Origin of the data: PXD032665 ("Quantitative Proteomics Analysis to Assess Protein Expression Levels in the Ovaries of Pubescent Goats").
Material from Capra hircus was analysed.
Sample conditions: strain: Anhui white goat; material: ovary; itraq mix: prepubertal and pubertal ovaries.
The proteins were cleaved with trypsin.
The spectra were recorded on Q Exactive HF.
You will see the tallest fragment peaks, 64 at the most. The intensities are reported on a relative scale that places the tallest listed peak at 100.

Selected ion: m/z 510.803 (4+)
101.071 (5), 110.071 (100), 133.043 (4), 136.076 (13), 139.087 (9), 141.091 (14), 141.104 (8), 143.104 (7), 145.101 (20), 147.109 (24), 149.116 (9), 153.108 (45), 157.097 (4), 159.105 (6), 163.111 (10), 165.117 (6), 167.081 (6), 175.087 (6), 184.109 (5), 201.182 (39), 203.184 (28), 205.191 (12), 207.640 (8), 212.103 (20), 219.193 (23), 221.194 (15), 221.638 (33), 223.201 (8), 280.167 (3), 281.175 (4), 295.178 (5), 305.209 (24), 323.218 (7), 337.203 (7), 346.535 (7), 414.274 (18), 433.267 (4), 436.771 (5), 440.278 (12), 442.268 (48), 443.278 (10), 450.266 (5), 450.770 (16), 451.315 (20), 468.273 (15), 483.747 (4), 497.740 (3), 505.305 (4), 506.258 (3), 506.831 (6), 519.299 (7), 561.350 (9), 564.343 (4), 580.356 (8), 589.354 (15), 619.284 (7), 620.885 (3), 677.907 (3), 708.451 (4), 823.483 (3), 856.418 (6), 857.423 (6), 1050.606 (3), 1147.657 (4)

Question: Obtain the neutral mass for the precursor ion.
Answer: 2039.183 Da. Working: subtract the proton mass 1.00728 from the m/z, then multiply by 4.

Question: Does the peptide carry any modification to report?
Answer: Yes, namely an iTRAQ 8-plex tag on the N-terminus, an iTRAQ 8-plex tag on K7 and an iTRAQ 8-plex tag on K9.

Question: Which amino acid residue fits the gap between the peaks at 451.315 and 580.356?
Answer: The match is glutamate (E): gap 129.041, residue mass 129.043.

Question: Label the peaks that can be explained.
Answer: y1 = 451.315, y2 = 580.356, y3(2+) = 506.831, y4(2+) = 564.343, y5(2+) = 620.885, y6(2+) = 677.907, b1 = 442.268, b1(2+) = 221.638, b6-17(2+) = 506.258, a1 = 414.274, Imm-H = 110.071, tag ion = 305.209

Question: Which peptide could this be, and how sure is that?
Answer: [+304.2054]-HFPNIDK[+304.2054]EK[+304.2054] (very high)

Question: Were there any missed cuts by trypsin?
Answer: The count is 1, after K7.